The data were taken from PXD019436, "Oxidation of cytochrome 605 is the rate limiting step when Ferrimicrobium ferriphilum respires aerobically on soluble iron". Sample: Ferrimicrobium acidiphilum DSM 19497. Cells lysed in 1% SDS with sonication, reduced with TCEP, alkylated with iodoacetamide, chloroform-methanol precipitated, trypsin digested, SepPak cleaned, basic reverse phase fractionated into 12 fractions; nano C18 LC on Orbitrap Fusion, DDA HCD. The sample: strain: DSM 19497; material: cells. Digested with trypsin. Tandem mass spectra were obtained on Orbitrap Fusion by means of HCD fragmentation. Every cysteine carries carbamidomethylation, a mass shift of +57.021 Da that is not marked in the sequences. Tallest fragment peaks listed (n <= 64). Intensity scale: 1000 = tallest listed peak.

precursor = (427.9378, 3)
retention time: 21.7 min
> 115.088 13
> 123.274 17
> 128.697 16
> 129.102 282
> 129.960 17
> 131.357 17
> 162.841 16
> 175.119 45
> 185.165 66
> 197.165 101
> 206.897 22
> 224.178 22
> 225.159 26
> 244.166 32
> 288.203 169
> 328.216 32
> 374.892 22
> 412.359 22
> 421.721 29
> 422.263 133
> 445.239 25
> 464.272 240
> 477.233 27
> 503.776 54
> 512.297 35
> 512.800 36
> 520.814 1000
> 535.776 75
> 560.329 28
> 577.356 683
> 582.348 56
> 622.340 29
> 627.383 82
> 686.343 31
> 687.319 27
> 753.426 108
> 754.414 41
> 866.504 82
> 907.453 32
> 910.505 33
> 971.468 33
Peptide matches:
* KIIGSRPIQ(+0.98)LR [high, 98%]
Mods: deamidation on Q9; Calculated monoisotopic mass: 1280.7929 Da; Precursor error: -1.0 ppm; Share of listed intensity explained: 66%; Backbone bonds with an ion: 6 of 10; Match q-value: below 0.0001; Protein: Hydroxymethylglutaryl-CoA lyase YngG (yngG2, A0A0D8FUS3); Protein's organism: Ferrimicrobium acidiphilum; Residues whose order the peaks leave open: G4-R6, P7-Q9
Peak assignments: 175.12 (y1) | 224.18 (b2-H2O) | 225.16 (b2-NH3) | 288.20 (y2) | 328.22 (b6²⁺) | 422.26 (prec-NH3³⁺) | 464.27 (y8²⁺) | 512.30 (y9-NH3²⁺) | 512.80 (y9-NH3²⁺ M+1) | 520.81 (y9²⁺) | 577.36 (y10²⁺) | 627.38 (y5) | 910.51 (y8-NH3)